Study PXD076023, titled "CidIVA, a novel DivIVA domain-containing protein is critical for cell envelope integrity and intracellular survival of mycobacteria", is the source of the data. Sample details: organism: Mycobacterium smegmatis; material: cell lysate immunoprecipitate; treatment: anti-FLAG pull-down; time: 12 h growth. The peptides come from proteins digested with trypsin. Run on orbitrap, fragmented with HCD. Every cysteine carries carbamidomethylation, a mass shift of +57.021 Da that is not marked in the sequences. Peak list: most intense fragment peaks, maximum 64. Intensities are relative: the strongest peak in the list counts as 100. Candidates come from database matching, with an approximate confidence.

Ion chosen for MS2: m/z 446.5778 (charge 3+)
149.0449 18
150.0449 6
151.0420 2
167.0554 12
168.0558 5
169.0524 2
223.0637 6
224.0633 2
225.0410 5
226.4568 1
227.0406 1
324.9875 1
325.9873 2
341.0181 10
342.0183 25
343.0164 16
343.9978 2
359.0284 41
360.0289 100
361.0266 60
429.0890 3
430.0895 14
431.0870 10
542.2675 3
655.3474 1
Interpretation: QSLGPSIITEHR
Estimated confidence: 0.60
Measured neutral mass: 1336.712 Da
Identified fragments:
- 542.27: y4
- 655.35: y5